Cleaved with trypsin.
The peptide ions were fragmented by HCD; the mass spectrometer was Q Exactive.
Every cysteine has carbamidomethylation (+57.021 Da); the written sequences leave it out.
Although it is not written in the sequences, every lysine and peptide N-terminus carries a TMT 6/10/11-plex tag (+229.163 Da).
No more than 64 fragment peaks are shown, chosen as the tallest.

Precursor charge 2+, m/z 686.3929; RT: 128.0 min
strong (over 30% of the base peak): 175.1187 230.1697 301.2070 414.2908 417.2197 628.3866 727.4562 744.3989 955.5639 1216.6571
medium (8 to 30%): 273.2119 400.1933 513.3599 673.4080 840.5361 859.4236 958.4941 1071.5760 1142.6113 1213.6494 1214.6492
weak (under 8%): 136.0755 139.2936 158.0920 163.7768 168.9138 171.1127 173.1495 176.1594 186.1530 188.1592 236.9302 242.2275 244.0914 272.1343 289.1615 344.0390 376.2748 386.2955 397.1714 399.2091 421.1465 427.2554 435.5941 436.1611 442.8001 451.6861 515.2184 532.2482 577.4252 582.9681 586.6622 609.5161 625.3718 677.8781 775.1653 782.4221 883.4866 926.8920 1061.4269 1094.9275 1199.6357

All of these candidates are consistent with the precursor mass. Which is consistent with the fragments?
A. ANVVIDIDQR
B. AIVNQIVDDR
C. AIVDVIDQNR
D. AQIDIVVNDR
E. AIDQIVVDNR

C, peptide AIVDVIDQNR.

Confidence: 99%
Peak assignments: 175.1187 y(1) +R, 289.1615 y(2) +N, 417.2197 y(3) +Q, 532.2482 y(4) +D, 744.3989 y(6) +VI, 859.4236 y(7) +D, 958.4941 y(8) +V, 1071.5760 y(9) +I, 301.2070 b(1) +A, 414.2908 b(2) +I, 513.3599 b(3) +V, 628.3866 b(4) +D, 727.4562 b(5) +V, 840.5361 b(6) +I, 955.5639 b(7) +D, 158.0920 y(1)-NH3, 272.1343 y(2)-NH3, 399.2091 y(3)-H2O, 400.1933 y(3)-NH3, 515.2184 y(4)-NH3, 273.2119 a(1), 386.2955 a(2), 677.8781 precursor-NH3 2+, 244.0914 int(DQ), 427.2554 int(IVDV), 230.1697 cleaved tag